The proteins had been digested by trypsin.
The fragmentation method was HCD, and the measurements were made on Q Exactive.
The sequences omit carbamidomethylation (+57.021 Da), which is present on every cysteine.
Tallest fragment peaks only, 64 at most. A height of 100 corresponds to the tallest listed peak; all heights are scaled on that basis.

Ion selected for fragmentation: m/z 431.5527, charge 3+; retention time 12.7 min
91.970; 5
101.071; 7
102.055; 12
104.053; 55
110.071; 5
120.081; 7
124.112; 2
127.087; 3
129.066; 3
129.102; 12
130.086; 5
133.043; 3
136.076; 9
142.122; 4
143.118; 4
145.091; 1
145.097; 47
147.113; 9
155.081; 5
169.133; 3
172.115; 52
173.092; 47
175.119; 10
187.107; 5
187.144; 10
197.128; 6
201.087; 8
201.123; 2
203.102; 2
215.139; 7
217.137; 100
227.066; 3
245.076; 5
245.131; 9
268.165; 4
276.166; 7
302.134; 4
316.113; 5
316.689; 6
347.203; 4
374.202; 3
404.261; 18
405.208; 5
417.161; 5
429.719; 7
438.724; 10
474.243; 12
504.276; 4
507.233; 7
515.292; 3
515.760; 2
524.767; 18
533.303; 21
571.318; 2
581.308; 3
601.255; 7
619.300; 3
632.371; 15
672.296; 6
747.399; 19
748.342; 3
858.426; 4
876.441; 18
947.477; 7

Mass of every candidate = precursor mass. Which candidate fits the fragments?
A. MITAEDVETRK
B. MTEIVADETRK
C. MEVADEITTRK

The answer is MITAEDVETRK, option A. b and y ions matched: 14 for A, 4 for B and 3 for C.

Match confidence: good
Peak annotations: 147.113 (y1+), 404.261 (y3+), 533.303 (y4+), 632.371 (y5+), 316.689 (y5++), 747.399 (y6+), 374.202 (y6++), 876.441 (y7+), 438.724 (y7++), 947.477 (y8+), 474.243 (y8++), 524.767 (y9++), 581.308 (y10++), 245.131 (b2+), 129.102 (y1-H2O+), 130.086 (y1-NH3+), 515.292 (y4-H2O+), 858.426 (y7-H2O+), 429.719 (y7-H2O++), 515.760 (y9-H2O++), 217.137 (a2+), 145.097 (internal TA-CO), 155.081 (internal TA-H2O), 173.092 (internal TA), 187.144 (internal IT-CO), 197.128 (internal IT-H2O), 201.087 (internal AE), 215.139 (internal IT), 227.066 (internal ED-H2O), 245.076 (internal ED), 302.134 (internal TAE), 316.113 (internal AED), 417.161 (internal TAED), 102.055 (immonium E), 104.053 (immonium M)